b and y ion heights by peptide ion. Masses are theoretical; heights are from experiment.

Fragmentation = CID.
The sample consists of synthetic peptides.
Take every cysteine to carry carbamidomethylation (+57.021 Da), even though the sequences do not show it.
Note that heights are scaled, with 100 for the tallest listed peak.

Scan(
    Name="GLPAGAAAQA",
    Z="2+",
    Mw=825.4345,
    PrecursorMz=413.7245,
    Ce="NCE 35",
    masses=[171.113, 218.114, 268.166, 289.151, 339.203, 360.188, 396.224, 431.225, 467.261, 488.246, 538.298, 559.283, 609.336, 656.336, 737.394],
    heights=[7, 6, 2, 9, 7, 78, 24, 4, 100, 10, 17, 2, 8, 11, 12],
    ion=["b2", "y2", "b3", "y3", "b4", "y4", "b5", "y5", "b6", "y6", "b7", "y7", "b8", "y8", "b9"]
)

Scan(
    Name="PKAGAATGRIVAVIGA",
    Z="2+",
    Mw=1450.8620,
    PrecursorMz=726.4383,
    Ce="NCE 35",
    masses=[226.155, 260.160, 399.763, 425.251, 430.266, 462.275, 496.288, 511.809, 514.317, 529.334, 547.327, 578.346, 596.862, 597.336, 642.419, 653.404, 677.912, 681.914, 798.520, 810.458, 855.541, 923.542, 956.589, 1022.611, 1027.626, 1093.648, 1155.684, 1192.716, 1226.722],
    heights=[1, 2, 1, 3, 2, 1, 2, 4, 1, 1, 12, 2, 48, 33, 1, 100, 2, 38, 3, 3, 5, 3, 3, 7, 3, 4, 3, 7, 4],
    ion=["b2", "y3", "y8++", "b5", "y5", "b10++", "b6", "b11++", "y11++", "y6", "b12++", "y13++", "b13++", "b7", "y7", "b14++", "y15++", "b15++", "y8", "b9", "y9", "b10", "y10", "b11", "y11", "b12", "y13", "b13", "y14"]
)

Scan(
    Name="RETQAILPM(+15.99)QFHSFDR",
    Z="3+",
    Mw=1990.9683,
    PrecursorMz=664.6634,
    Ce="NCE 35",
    masses=[293.651, 331.156, 350.193, 387.199, 404.690, 406.735, 437.214, 455.261, 468.720, 515.257, 524.246, 542.237, 586.294, 590.764, 592.808, 647.306, 699.378, 703.848, 734.872, 739.366, 778.388, 808.374, 812.462, 909.515, 918.441, 936.432, 1083.468, 1180.520],
    heights=[4, 3, 4, 1, 1, 3, 3, 1, 3, 4, 15, 3, 19, 100, 3, 15, 37, 1, 9, 13, 3, 9, 88, 26, 3, 12, 3, 21],
    ion=["b5++", "y5++", "b6++", "b3", "y6++", "b7++", "y3", "b8++", "y7++", "b4", "y4", "y8++", "b5", "y9++", "b10++", "y10++", "b6", "y11++", "b12++", "y12++", "b13++", "y6", "b7", "b8", "y15++", "y7", "y8", "y9"]
)

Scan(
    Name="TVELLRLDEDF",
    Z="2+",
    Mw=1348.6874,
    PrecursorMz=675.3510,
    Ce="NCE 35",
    masses=[201.123, 281.113, 330.166, 397.688, 410.156, 443.250, 470.777, 510.772, 525.183, 535.298, 556.334, 575.293, 592.812, 624.827, 638.267, 712.435, 794.368, 825.519, 907.452, 940.546, 1020.536, 1069.589, 1149.579, 1184.616],
    heights=[6, 28, 16, 4, 10, 14, 6, 2, 34, 8, 20, 28, 100, 16, 48, 46, 48, 46, 36, 54, 26, 66, 68, 32],
    ion=["b2", "y2", "b3", "y6++", "y3", "b4", "b8++", "y8++", "y4", "b9++", "b5", "y9++", "b10++", "y10++", "y5", "b6", "y6", "b7", "y7", "b8", "y8", "b9", "y9", "b10"]
)

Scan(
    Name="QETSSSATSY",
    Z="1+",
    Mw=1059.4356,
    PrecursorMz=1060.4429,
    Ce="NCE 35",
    masses=[359.156, 370.161, 441.198, 446.188, 528.230, 533.220, 615.262, 620.252, 691.289, 702.294, 792.337, 803.342, 879.369],
    heights=[5, 3, 3, 12, 7, 21, 21, 33, 74, 5, 81, 7, 100],
    ion=["b3", "y3", "y4", "b4", "y5", "b5", "y6", "b6", "b7", "y7", "b8", "y8", "b9"]
)

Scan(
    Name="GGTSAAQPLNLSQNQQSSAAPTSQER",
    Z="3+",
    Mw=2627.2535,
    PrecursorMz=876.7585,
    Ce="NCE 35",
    masses=[304.162, 310.654, 359.180, 374.167, 432.220, 445.204, 473.733, 517.249, 519.252, 573.263, 581.278, 620.300, 645.308, 670.315, 702.329, 717.353, 766.358, 783.400, 788.390, 809.874, 859.427, 866.416, 897.442, 923.438, 946.459, 979.980, 1010.527, 1028.506, 1033.491, 1092.536, 1097.559, 1128.054, 1161.549, 1163.573, 1207.089, 1225.617, 1339.660, 1467.719, 1595.777],
    heights=[1, 1, 4, 2, 2, 4, 2, 2, 4, 24, 3, 3, 4, 17, 6, 77, 7, 10, 38, 17, 36, 6, 4, 14, 13, 8, 13, 100, 15, 20, 14, 4, 5, 8, 3, 5, 8, 3, 1],
    ion=["y2", "y5++", "y6++", "b5", "y3", "b6", "y9++", "y10++", "y4", "b7", "y11++", "y5", "y12++", "b8", "y13++", "y6", "y14++", "b9", "y7", "y15++", "y8", "y16++", "b10", "y17++", "y9", "y18++", "b11", "y19++", "y10", "y20++", "b12", "y21++", "y11", "y22++", "y23++", "b13", "b14", "b15", "b16"]
)

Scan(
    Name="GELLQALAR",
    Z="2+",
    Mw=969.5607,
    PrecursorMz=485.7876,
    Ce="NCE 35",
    masses=[175.119, 187.071, 215.642, 246.156, 279.672, 300.155, 336.214, 359.240, 392.756, 413.239, 430.277, 457.277, 541.298, 558.336, 612.335, 671.420, 725.419, 784.504, 796.456],
    heights=[13, 14, 9, 58, 3, 41, 3, 31, 55, 43, 60, 2, 24, 100, 25, 65, 51, 33, 21],
    ion=["y1", "b2", "y4++", "y2", "y5++", "b3", "y6++", "y3", "y7++", "b4", "y4", "y8++", "b5", "y5", "b6", "y6", "b7", "y7", "b8"]
)

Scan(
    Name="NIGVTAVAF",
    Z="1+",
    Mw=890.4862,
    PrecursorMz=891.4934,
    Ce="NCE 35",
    masses=[285.156, 384.224, 485.272, 508.277, 556.309, 607.345, 655.377, 664.366, 726.414, 777.451],
    heights=[3, 3, 6, 7, 24, 4, 100, 8, 72, 3],
    ion=["b3", "b4", "b5", "y5", "b6", "y6", "b7", "y7", "b8", "y8"]
)

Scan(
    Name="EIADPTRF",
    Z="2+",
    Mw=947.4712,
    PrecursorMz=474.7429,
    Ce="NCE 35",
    masses=[166.086, 243.134, 260.648, 314.171, 318.161, 322.187, 353.680, 392.203, 410.222, 423.235, 429.198, 520.288, 635.315, 706.352, 783.400],
    heights=[11, 4, 6, 1, 2, 3, 7, 8, 2, 2, 6, 100, 9, 15, 5],
    ion=["y1", "b2", "y4++", "b3", "y5++", "y2", "y6++", "b7++", "y7++", "y3", "b4", "y4", "y5", "y6", "b7"]
)

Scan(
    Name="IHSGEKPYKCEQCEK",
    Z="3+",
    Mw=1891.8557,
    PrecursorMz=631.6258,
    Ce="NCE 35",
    masses=[251.150, 338.182, 520.780, 524.246, 564.245, 600.795, 621.268, 685.316, 693.287, 749.394, 778.348, 821.864, 853.318, 873.882, 890.393, 1241.529],
    heights=[16, 2, 2, 2, 2, 1, 6, 7, 1, 1, 16, 100, 4, 3, 1, 2],
    ion=["b2", "b3", "b9++", "b5", "y4", "b10++", "y9++", "y10++", "y5", "b7", "y12++", "y13++", "y6", "b14++", "y14++", "y9"]
)